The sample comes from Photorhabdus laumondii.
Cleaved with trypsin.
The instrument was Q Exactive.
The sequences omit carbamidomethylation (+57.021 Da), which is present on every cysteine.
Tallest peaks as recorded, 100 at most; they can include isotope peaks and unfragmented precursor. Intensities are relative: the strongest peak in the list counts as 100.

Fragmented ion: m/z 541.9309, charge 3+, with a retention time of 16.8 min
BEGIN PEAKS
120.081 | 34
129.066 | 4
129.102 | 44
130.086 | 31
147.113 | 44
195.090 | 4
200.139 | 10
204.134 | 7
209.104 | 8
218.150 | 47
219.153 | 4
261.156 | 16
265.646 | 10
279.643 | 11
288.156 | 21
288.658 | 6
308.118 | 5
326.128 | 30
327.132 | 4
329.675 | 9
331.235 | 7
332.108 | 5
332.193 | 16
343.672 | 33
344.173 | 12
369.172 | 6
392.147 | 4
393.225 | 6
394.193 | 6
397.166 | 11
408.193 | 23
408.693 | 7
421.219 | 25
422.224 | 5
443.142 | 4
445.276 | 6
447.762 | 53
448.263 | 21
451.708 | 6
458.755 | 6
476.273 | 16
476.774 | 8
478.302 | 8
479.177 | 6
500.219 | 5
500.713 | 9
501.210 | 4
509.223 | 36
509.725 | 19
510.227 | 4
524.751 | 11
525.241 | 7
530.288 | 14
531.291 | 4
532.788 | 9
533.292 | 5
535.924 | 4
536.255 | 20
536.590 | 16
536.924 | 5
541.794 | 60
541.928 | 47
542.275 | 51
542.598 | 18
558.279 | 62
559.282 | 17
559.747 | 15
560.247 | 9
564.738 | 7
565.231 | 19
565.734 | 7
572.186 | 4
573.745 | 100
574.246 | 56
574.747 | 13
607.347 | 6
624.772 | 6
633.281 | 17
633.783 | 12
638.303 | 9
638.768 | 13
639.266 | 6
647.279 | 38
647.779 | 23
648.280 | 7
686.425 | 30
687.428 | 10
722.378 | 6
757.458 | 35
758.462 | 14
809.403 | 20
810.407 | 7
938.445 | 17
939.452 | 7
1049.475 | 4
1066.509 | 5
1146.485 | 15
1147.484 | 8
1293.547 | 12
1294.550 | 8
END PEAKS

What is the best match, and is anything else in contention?
RTYHQESDEFIAK
Estimated probability: 99%

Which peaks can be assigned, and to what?
ion	m/z
b9^2	573.75
b4	558.28
b9^2 iso1	574.25
precursor^3	541.93
y2	218.15
y1	147.11
y1-18	129.10
b10^2	647.28
b8^2	509.22
imm(F)	120.08
b5^2	343.67
y1-17	130.09
b3	421.22
b6^2	408.19
b10^2 iso1	647.78
y7	809.40
precursor-17^3	536.26
b8^2 iso1	509.73
b9-17^2	565.23
y8	938.45
b4 iso1	559.28
precursor-17^3 iso1	536.59
int. FI	261.16
int. FIA	332.19
b9	1146.49
a4	530.29
b9^2 iso2	574.75
b10-17^2	638.77
b5^2 iso1	344.17
b10	1293.55
b4^2	279.64
y9-18^2	524.75
y2-18	200.14
b8-17^2	500.71
b9 iso1	1147.48
y4	478.30
b10 iso1	1294.55
b9-17^2 iso1	565.73
b6^2 iso1	408.69
y9-17^2	525.24
y8 iso1	939.45
y3	331.24
b9-18^2	564.74
b10^2 iso2	648.28
y7 iso1	810.41
y5	607.35
a3	393.23
int. SDEF	479.18
b10-17^2 iso1	639.27
y6	722.38
b7^2	451.71
int. ESD	332.11
b8-18^2	500.22
b3 iso1	422.22
precursor-17^3 iso2	536.92
y9	1066.51
int. DEF	392.15
b8^2 iso2	510.23
precursor-18^3	535.92
a4 iso1	531.29
b8-17^2 iso1	501.21
y9-17	1049.48
y2 iso1	219.15